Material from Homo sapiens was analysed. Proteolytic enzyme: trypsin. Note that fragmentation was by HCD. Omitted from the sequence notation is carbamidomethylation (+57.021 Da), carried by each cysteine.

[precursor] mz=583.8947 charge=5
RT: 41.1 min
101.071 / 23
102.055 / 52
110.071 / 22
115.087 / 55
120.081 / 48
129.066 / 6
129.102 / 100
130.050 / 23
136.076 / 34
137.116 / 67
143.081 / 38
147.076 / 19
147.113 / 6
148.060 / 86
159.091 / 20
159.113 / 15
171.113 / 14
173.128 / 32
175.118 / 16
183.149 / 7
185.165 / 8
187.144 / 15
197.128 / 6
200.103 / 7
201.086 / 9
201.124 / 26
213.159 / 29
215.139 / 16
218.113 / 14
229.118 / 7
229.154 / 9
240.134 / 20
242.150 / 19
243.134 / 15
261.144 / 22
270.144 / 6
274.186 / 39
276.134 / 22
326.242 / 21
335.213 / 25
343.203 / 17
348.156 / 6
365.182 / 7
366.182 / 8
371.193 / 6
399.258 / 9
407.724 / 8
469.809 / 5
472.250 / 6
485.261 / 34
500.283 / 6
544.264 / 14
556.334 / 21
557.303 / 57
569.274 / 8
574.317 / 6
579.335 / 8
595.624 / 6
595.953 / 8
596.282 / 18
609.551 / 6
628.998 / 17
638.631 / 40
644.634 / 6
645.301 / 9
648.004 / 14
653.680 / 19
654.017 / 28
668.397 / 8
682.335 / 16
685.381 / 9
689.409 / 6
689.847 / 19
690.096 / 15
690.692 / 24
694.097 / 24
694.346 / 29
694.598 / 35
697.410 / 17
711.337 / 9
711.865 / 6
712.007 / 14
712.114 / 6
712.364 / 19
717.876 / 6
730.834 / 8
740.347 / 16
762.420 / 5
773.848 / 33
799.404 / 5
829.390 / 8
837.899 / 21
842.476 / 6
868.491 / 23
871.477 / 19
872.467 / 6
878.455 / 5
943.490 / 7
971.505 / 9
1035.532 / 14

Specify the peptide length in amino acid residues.
26 amino acid residues.

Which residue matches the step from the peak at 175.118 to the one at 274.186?
The gap comes to 99.068. The residue that fits is valine (V), residue mass 99.068.

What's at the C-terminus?
That is arginine (R).

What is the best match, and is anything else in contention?
AAWRVLSSIEQKSNEEGSEEKGPEVR [firm, 99%]

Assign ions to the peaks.
175.118 → y1
274.186 → y2
500.283 → y4
557.303 → y5
343.203 → y6++
407.724 → y7++
943.490 → y8
472.250 → y8++
544.264 → y10++
773.848 → y14++
837.899 → y15++
644.634 → y17+++
682.335 → y18+++
711.337 → y19+++
740.347 → y20+++
143.081 → b2
485.261 → b4
243.134 → b4++
697.410 → b6
871.477 → b8
685.381 → b12++
829.390 → y15-NH3++
115.087 → a2
371.193 → IEQ internal
101.071 → Q immonium
102.055 → E immonium
159.091 → W immonium

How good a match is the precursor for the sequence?
The calculated m/z equals 583.8957; accordingly, the error equals -1.7 ppm.